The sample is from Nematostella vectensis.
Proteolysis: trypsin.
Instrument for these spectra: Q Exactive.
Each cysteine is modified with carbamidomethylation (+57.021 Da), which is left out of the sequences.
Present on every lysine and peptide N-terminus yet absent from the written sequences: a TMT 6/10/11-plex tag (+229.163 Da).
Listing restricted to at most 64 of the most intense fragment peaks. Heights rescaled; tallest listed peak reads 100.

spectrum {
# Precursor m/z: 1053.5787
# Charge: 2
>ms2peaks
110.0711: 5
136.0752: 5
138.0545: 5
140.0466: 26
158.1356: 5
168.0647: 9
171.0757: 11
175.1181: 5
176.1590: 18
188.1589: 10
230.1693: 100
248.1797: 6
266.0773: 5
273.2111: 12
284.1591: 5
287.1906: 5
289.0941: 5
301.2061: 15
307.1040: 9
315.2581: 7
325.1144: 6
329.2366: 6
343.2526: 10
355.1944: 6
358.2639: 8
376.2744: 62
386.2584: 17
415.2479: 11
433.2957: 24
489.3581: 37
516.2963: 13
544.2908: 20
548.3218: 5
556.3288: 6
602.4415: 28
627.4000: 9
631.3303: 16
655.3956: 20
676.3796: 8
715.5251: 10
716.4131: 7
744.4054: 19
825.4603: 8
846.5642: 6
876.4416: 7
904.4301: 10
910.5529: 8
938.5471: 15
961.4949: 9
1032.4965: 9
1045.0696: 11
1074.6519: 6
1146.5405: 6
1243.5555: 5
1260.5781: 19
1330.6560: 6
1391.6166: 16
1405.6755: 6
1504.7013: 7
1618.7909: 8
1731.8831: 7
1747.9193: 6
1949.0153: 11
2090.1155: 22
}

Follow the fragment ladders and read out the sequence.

With m/z 1053.5787 and charge 2+, the precursor has a neutral mass of 2105.143 Da.

y ladder, starting at 19.018 for water plus a proton, read from the C-terminus:
y1 376.2744: +357.2566 = K(+229.16)
y2 489.3581: +113.0837 = L/I
y3 602.4415: +113.0834 = L/I
y4 715.5251: +113.0836 = L/I
y5 846.5642: +131.0391 = M
y7 1074.6519: +228.0877 = a gap consistent with M + P, or N + N
From the final y ion to the whole peptide (MH+): 1031.50 = residues left unassigned

b series, reading in from the N-terminus, initial value a proton (1.007):
b1 301.2061: +300.1988 = A with the terminal +229.16
b2 415.2479: +114.0418 = N
b3 544.2908: +129.0429 = E
b5 744.4054: +200.1146 = a gap consistent with L/I + S, or T + V
b6 904.4301: +160.0247 = C(+57.02)
b7 1032.4965: +128.0664 = Q
b8 1146.5405: +114.0440 = N
b9 1260.5781: +114.0376 = N
b10 1391.6166: +131.0385 = M
b11 1504.7013: +113.0847 = L/I
Subtracting water and the last b ion from MH+: 583.44 = residues left unassigned

Reading, N- to C-terminus: ANE<200.1146>CQNNMLLLK (unresolved stretches are given as masses). Read L as L or I.

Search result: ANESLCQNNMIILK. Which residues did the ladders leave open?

- SL: calculated 200.116, observed 200.1146
Calculated mass 2105.138 Da; observed 2105.143 Da.

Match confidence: very high
Peak labels: 230.17 -> whole tag | 273.21 -> a1 | 289.09 -> CQ internal | 301.21 -> b1 | 358.26 -> y1-H2O | 376.27 -> y1 | 415.25 -> b2 | 489.36 -> y2 | 516.30 -> a3 | 544.29 -> b3 | 602.44 -> y3 | 715.53 -> y4 | 716.41 -> a5 | 744.41 -> b5 | 846.56 -> y5 | 876.44 -> a6 | 904.43 -> b6 | 1032.50 -> b7 | 1074.65 -> y7 | 1146.54 -> b8 | 1243.56 -> b9-NH3 | 1260.58 -> b9 | 1391.62 -> b10 | 1504.70 -> b11